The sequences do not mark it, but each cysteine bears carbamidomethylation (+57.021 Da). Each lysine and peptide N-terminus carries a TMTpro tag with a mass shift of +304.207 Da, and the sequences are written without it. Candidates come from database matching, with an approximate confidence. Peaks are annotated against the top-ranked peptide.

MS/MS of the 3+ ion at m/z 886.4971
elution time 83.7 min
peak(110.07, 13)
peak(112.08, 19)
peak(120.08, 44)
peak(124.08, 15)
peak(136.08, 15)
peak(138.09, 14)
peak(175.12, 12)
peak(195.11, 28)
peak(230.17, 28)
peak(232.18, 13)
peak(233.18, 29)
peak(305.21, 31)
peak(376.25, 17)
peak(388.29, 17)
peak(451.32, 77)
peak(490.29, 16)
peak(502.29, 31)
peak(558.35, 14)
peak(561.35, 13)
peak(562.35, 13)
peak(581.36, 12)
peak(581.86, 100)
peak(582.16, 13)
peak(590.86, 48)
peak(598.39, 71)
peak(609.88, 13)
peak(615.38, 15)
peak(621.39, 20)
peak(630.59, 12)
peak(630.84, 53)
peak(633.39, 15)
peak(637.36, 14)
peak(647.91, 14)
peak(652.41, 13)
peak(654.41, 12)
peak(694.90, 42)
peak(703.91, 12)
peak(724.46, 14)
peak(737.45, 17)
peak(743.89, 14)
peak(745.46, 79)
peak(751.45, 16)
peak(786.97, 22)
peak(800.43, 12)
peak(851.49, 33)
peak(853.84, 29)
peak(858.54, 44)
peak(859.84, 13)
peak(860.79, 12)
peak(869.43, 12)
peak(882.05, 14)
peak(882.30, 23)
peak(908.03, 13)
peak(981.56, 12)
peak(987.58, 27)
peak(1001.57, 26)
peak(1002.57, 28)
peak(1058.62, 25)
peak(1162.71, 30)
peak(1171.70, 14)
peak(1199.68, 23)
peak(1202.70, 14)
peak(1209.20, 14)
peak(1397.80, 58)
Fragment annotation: y1 +K (451.32) | y2 +F (598.39) | y3 +F (745.46) | y4 +L (858.54) | y5 +E (987.58) | y6 +A (1058.62) | y7 +I (1171.70) | y9 +PE (1397.80) | b1 +A (376.25) | b6^2 (630.84) | b8^2 +PE (743.89) | b9^2 +I (800.43) | y2-NH3 (581.36) | b3-H3PO4 (502.29) | b4-H3PO4 (615.38) | b6-H3PO4 (1162.71) | b6-H3PO4^2 (581.86) | b8-H3PO4^2 (694.90) | b9-H3PO4^2 (751.45) | b10-H3PO4^2 (786.97) | b11-H3PO4^2 (851.49) | b12-H3PO4^2 (908.03) | b13-H3PO4^2 (981.56) | precursor-H3PO4^3 (853.84) | imm. F (120.08) | cleaved tag (305.21)
Best candidate: AGS[Phospho]LKDPEIAELFFK (0.99)
Modified residues: phosphorylation on S3
Precursor mass error: -0.2 ppm
Intensity explained: 58%
Bonds covered: 9 of 14
Protein: Serine/threonine-protein kinase TAO1 (TAOK1, Q7L7X3)
Taxon: Homo sapiens
Precursor neutral mass: 2656.469 Da
Order taken from the database: G2-D6, P7-E8

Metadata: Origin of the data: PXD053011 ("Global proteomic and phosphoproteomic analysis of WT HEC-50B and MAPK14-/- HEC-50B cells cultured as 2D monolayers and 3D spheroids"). Sample species: Homo sapiens. Sample conditions: strain: HEC-50B; material: cells; time: 12 days culture; extract: phosphopeptides (Fe-NTA enrichment); mixed conditions: wild type and MAPK14 knockout, 2D monolayer and 3D spheroid; fraction: 2. Protease used: trypsin. The peptide ions were fragmented by HCD; the mass spectrometer was Orbitrap Exploris 480.